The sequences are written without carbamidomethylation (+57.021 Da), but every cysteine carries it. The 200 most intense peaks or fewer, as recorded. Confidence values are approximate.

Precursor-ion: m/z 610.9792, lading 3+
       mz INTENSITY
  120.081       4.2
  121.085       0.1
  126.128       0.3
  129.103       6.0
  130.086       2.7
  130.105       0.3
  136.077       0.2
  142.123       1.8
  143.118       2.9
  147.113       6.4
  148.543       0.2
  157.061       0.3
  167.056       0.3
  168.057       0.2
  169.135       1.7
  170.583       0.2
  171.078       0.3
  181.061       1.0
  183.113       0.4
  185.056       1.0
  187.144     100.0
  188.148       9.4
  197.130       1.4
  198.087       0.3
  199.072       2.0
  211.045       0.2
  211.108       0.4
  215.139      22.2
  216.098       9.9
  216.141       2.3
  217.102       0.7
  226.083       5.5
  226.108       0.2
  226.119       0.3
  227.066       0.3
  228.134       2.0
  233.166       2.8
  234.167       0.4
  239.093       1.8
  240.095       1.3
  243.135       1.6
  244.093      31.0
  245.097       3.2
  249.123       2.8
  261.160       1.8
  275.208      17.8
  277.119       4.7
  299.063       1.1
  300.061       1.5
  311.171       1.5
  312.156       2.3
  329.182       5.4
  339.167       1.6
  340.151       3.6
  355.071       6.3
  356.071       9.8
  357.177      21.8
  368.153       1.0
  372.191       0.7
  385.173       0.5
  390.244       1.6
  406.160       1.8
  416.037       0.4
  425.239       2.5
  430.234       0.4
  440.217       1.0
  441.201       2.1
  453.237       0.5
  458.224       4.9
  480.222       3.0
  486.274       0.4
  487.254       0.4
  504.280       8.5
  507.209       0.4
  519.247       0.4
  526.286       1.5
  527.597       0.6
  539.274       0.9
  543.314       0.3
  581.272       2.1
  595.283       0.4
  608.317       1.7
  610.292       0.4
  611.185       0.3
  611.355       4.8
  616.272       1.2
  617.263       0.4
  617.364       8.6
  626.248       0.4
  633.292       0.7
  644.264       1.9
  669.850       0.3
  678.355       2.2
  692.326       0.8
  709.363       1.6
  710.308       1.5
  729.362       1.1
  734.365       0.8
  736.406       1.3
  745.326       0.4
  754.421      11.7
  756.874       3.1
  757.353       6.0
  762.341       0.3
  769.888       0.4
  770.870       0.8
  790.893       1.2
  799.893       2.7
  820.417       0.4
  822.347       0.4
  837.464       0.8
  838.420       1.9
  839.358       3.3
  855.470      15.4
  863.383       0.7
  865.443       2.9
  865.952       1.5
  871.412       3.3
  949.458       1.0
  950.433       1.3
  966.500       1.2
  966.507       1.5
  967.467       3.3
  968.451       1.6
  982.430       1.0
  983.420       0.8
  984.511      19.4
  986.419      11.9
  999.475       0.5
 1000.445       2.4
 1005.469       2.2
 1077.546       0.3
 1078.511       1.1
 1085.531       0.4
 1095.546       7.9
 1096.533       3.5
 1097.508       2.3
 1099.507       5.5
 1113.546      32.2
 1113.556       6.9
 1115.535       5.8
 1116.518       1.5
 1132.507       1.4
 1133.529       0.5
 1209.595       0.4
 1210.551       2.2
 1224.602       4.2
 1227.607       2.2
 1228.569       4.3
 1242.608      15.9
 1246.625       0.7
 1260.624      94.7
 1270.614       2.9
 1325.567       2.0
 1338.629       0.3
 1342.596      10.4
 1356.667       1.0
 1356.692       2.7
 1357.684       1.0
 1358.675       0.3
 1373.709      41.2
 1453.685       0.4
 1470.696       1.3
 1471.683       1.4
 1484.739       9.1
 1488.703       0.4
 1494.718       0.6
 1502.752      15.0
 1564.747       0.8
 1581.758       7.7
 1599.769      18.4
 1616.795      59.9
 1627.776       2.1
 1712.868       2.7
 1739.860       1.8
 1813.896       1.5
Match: TLNEIFEETHLNDKK (prob. 99%)
PTMs: none; Mass error: -0.1 ppm; Explained intensity: 74%; Cleavages seen: 13 of 14; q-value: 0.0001; Protein: Glutathione synthetase (LOC113494305, A0A7E5VJC9); Organism: Trichoplusia ni; Measured neutral mass: 1829.916 Da
Fragment annotation:
147.113,y1+ +K
275.208,y2+ +K
504.280,y4+ +ND
617.364,y5+ +L
754.421,y6+ +H
855.470,y7+ +T
984.511,y8+ +E
1113.556,y9+ +E
1260.624,y10+ +F
1373.709,y11+ +I
1502.752,y12+ +E
1616.795,y13+ +N
865.443,y14++ +L
215.139,b2+ +TL
329.182,b3+ +N
458.224,b4+ +E
129.103,y1-H2O+
130.086,y1-NH3+
487.254,y4-NH3+
736.406,y6-H2O+
837.464,y7-H2O+
966.500,y8-H2O+
1095.546,y9-H2O+
1096.533,y9-NH3+
1242.608,y10-H2O+
1356.692,y11-NH3+
678.355,y11-H2O++
1484.739,y12-H2O+
1599.769,y13-NH3+
799.893,y13-H2O++
197.130,b2-H2O+
311.171,b3-H2O+
312.156,b3-NH3+
440.217,b4-H2O+
441.201,b4-NH3+
187.144,a2+
216.098,int(NE-CO)
226.083,int(NE-H2O)
228.134,int(LN)
233.166,int(IF-CO)
243.135,int(EI)
244.093,int(NE)
249.123,int(FE-CO)
261.160,int(IF)
277.119,int(FE)
339.167,int(LNE-H2O)
357.177,int(LNE)
406.160,int(FEE)
480.222,int(HLND)
507.209,int(FEET)
519.247,int(EIFE)
120.081,F immonium
121.085,F immonium isotope
130.105,y1-H2O+ isotope
188.148,a2+ isotope
216.141,b2+ isotope
217.102,int(NE-CO) isotope
234.167,int(IF-CO) isotope
245.097,int(NE) isotope
865.952,y14++ isotope
1357.684,y11-NH3+ isotope

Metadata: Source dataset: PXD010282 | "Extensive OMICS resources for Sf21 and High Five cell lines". The study's record names Spodoptera frugiperda and Trichoplusia ni. Recorded for this sample: strain: High Five; material: cells; extract: tryptic peptides, high pH reversed-phase prefractionated; method: MaxQuant Andromeda peak list, HCD FTMS. The proteins had been digested by trypsin. Note that fragments of known charge are reported as if singly charged.